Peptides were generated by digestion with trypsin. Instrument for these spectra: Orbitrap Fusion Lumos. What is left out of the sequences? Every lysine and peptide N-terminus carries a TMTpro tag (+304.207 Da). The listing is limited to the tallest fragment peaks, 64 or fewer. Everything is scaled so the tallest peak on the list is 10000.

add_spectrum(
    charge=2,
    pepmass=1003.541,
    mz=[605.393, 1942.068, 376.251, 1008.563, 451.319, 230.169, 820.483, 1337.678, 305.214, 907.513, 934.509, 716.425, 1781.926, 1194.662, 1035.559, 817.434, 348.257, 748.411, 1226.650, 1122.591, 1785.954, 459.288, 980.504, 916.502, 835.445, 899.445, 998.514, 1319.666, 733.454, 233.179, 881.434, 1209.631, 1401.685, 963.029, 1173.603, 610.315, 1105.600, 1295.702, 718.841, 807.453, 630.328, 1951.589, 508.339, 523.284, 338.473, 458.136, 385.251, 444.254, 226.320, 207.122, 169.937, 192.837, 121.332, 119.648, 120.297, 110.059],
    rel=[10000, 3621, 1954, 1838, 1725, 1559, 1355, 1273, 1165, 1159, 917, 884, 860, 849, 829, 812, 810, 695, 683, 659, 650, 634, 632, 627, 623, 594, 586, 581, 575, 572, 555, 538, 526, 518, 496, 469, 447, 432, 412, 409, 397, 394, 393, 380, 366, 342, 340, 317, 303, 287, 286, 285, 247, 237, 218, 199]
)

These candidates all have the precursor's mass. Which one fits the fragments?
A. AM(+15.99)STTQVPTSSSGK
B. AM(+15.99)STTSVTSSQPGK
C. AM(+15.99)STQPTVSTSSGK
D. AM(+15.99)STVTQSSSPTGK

Answer B: AM(+15.99)STTSVTSSQPGK.

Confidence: very high
Fragment annotation:
451.319,y1
508.339,y2
605.393,y3
733.454,y4
820.483,y5
907.513,y6
1008.563,y7
1194.662,y9
1295.702,y10
376.251,b1
523.284,b2
610.315,b3
899.445,b6
998.514,b7
1401.685,b11
716.425,y4-NH3
459.288,b2-CH4SO
748.411,b5-CH4SO
835.445,b6-CH4SO
881.434,b6-H2O
934.509,b7-CH4SO
980.504,b7-H2O
1035.559,b8-CH4SO
1122.591,b9-CH4SO
1209.631,b10-CH4SO
1337.678,b11-CH4SO
348.257,a1
305.214,tag ion